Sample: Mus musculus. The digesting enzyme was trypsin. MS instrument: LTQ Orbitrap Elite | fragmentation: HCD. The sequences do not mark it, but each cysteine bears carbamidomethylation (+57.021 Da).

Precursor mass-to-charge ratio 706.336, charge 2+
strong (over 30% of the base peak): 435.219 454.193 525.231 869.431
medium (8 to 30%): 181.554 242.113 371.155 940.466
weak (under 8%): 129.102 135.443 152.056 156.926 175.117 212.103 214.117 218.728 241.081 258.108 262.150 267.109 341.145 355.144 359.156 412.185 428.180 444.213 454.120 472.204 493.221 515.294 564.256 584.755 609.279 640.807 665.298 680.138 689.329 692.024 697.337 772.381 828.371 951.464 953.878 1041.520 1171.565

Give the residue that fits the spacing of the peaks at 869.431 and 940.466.
Gap 71.035: alanine (A), residue mass 71.037.

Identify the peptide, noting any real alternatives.
(ac)-AQETAPPCGPVSR
Assignment confidence: 99%

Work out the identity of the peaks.
175.117 (y1), 262.150 (y2), 515.294 (y5), 772.381 (y7), 869.431 (y8), 435.219 (y8^2), 940.466 (y9), 1041.520 (y10), 242.113 (b2), 371.155 (b3), 472.204 (b4), 640.807 (y12-H2O^2), 454.193 (b4-H2O), 525.231 (b5-H2O), 214.117 (a2), 697.337 (precursor-H2O^2), 258.108 (int. QE), 341.145 (int. QET-H2O), 355.144 (int. PPC), 359.156 (int. QET)